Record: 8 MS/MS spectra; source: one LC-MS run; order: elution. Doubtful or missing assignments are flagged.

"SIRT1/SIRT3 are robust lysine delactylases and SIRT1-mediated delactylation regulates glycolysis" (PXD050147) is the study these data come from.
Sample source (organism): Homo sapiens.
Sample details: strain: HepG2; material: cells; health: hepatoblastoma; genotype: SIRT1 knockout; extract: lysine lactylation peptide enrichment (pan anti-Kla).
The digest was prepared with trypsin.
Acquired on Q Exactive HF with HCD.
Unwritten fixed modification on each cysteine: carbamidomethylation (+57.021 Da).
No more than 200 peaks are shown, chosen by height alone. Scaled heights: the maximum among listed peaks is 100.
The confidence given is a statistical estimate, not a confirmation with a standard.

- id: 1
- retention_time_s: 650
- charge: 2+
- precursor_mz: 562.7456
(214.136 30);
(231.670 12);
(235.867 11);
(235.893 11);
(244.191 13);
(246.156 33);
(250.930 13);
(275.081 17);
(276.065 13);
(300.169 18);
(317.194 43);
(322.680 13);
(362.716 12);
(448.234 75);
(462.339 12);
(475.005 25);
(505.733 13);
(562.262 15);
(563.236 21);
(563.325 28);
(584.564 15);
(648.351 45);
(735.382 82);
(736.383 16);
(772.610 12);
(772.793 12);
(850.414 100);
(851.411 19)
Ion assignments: 246.156 [y2], 275.081 [b3], 276.065 [int(CD)], 300.169 [y3-NH3], 317.194 [y3], 448.234 [y4], 648.351 [y5], 735.382 [y6], 736.383 [y6 iso1], 850.414 [y7], 851.411 [y7 iso1]
ID: GGCDSK[Lactyl]MAAR, strong
Elemental formula: C42H73N15O17S2 | Matched intensity: 63% | From protein: Methyl-CpG-binding domain protein 1 (MBD1, Q9UIS9)

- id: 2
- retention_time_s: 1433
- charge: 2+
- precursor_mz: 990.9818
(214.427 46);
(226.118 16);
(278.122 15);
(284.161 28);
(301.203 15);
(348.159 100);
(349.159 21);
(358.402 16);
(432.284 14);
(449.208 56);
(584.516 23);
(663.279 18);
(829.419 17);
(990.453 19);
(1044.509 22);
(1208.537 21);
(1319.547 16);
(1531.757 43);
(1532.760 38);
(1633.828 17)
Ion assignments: 226.118 [int(PQ)], 284.161 [b2-CH4SO], 348.159 [b2], 349.159 [b2 iso1], 449.208 [b3], 829.419 [y7], 1044.509 [y9], 1531.757 [y13], 1532.760 [y13 iso1]
ID: M[Oxidation]K[Lactyl]TPVQYSQQQNSPQK picked at isotope +1, weak

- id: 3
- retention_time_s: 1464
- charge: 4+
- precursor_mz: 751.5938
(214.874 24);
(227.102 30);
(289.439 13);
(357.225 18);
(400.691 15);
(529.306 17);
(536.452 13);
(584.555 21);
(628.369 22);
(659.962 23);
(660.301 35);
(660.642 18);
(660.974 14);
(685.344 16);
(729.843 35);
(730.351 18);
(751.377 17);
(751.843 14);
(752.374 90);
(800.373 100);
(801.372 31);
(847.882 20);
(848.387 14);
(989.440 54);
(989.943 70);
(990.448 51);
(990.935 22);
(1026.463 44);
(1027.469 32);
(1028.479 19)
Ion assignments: 227.102 [int(PE)], 357.225 [b2], 400.691 [b6^2+], 529.306 [y4], 628.369 [y5], 659.962 [y19^3+], 660.301 [y19^3+ iso1], 660.642 [y19^3+ iso2], 660.974 [y19^3+ iso3], 685.344 [b5], 800.373 [b6], 801.372 [b6 iso1], 847.882 [y16^2+], 848.387 [y16^2+ iso1], 989.440 [y19^2+], 989.943 [y19^2+ iso1], 990.448 [y19^2+ iso2], 1026.463 [b8], 1027.469 [b8 iso1], 1028.479 [b8 iso2]
ID: K[Lactyl]RPACDPEPGESGSSSDEGCTVVRPEK, weak

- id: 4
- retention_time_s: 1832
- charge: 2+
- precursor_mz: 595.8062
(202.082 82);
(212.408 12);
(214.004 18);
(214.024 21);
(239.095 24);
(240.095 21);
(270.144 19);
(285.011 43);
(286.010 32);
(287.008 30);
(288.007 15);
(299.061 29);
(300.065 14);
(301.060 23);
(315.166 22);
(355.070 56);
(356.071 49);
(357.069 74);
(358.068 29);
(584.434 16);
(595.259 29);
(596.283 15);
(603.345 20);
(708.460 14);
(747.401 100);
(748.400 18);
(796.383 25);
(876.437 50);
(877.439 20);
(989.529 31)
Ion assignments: 202.082 [b2], 315.166 [b3], 603.345 [y4], 747.401 [y6], 748.400 [y6 iso1], 876.437 [y7], 877.439 [y7 iso1], 989.529 [y8]
ID: SNLEGSLK[Lactyl]DR, weak

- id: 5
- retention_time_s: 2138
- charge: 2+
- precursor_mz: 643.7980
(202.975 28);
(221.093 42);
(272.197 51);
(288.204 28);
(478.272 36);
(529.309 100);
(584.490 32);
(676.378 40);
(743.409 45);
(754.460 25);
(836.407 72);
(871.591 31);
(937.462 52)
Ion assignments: 221.093 [b2], 529.309 [y4], 676.378 [y5], 836.407 [y6], 937.462 [y7]
ID: YGETCFPK[Lactyl]GR, strong
Elemental formula: C56H83N15O18S | Matched intensity: 53% | From protein: Zinc finger protein 24 (ZNF24, P17028)

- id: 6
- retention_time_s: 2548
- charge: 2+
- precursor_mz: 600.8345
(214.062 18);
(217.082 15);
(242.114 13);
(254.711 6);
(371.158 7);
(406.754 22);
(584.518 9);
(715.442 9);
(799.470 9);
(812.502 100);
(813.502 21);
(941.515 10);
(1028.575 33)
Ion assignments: 217.082 [int(SE)], 242.114 [b3-H2O], 371.158 [b4-H2O], 406.754 [y6^2+], 715.442 [y5], 812.502 [y6], 813.502 [y6 iso1], 1028.575 [y8]
ID: TASEPNLK[Lactyl]LR, very weak

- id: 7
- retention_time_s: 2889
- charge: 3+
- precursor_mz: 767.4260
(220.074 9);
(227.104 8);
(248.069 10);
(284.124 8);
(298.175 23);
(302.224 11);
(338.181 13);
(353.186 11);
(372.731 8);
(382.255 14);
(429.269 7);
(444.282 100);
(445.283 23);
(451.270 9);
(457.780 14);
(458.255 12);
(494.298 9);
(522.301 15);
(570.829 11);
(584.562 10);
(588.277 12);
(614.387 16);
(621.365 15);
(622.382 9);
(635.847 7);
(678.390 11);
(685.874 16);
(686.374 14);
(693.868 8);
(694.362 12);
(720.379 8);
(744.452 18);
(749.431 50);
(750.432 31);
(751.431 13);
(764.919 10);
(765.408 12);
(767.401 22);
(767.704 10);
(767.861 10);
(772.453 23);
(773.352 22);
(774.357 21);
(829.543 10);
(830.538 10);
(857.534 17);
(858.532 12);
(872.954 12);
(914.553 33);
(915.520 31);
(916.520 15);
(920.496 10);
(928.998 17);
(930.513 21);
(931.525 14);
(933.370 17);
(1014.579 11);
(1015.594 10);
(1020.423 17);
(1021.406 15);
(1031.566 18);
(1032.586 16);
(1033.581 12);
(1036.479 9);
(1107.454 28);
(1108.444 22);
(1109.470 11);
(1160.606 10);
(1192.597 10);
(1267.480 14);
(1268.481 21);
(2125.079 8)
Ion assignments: 227.104 [int(PE)], 284.124 [int(GPE)], 298.175 [int(PK[Lactyl])], 372.731 [b7^2+], 382.255 [b3], 429.269 [b8^2+], 444.282 [y3], 445.283 [y3 iso1], 457.780 [b9^2+], 570.829 [b11^2+], 614.387 [y5], 685.874 [b13^2+], 686.374 [b13^2+ iso1], 693.868 [y13^2+], 720.379 [b14-H2O^2+], 744.452 [b7], 764.919 [b15^2+], 772.453 [y7], 829.543 [a8], 857.534 [b8], 858.532 [b8 iso1], 914.553 [b9], 920.496 [b19-NH3^2+], 928.998 [b19^2+], 930.513 [y9], 1031.566 [y10], 1160.606 [y11]
ID: KPRPPPALGPEETSASAGLPK[Lactyl]K, weak

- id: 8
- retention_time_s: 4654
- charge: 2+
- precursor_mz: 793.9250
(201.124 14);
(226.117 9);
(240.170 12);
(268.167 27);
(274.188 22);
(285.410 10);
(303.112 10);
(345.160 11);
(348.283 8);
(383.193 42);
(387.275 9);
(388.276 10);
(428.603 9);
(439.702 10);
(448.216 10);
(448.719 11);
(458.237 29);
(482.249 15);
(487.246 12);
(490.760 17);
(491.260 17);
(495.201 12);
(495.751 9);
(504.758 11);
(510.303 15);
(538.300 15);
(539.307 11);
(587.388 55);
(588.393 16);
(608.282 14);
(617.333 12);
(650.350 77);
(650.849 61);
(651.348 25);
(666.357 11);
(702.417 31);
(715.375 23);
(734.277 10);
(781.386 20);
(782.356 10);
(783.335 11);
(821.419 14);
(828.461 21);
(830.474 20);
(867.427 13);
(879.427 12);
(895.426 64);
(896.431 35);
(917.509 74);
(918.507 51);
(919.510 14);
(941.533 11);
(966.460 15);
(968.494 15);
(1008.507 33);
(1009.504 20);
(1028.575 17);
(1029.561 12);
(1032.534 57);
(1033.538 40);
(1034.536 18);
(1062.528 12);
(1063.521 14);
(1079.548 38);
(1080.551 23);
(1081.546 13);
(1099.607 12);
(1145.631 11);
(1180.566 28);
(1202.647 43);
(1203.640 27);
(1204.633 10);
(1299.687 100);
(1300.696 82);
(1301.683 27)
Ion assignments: 345.160 [b3], 458.237 [y4], 715.375 [y6], 828.461 [y7], 941.533 [y8], 1028.575 [y9], 1099.607 [y10]
ID: LCAAAASILGK[Lactyl]PADR picked at isotope +1, weak